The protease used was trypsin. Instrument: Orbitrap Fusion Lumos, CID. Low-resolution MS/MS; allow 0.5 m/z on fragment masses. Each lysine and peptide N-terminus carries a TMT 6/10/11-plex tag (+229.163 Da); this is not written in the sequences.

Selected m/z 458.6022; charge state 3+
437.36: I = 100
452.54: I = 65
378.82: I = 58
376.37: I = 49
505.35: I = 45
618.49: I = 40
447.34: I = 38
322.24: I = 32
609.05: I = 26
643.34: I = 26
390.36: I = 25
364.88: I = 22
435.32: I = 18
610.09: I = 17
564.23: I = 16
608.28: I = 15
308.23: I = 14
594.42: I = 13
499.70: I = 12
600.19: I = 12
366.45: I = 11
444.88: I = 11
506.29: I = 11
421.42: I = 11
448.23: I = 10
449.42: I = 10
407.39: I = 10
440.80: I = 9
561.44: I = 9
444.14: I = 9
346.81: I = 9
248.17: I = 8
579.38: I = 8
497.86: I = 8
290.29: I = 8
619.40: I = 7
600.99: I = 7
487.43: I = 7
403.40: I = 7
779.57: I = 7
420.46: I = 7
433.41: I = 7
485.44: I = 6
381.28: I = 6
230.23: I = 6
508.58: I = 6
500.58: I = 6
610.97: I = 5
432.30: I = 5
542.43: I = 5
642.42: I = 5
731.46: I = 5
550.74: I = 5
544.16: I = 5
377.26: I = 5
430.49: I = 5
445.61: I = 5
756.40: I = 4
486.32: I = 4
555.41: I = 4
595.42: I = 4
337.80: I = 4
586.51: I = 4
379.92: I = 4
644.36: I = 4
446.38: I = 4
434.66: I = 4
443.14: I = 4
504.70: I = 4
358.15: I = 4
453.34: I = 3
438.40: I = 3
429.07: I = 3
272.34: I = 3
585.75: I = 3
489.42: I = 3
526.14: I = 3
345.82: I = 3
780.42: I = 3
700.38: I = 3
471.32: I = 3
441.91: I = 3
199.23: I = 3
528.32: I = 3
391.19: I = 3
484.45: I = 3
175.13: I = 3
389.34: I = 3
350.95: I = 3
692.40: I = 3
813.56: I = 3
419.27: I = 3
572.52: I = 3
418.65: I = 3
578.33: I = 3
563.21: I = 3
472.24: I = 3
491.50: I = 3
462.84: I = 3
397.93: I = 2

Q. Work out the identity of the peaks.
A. 376.37 -> y_1 +K | 505.35 -> y_2 +E | 618.49 -> y_3 +I | 731.46 -> y_4 +L | 366.45 -> y_4++ | 643.34 -> b_3 +M[+15.9949]EH | 322.24 -> b_3++ | 756.40 -> b_4 +L | 378.82 -> b_4++ | 499.70 -> b_6++ or y_6++ | 452.54 -> p-H2O+++ | 619.40 -> y_3 iso1 | 644.36 -> b_3 iso1

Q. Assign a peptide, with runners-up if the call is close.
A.
#1 M[+15.9949]EHLIEK	0.99

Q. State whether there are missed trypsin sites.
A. It has none.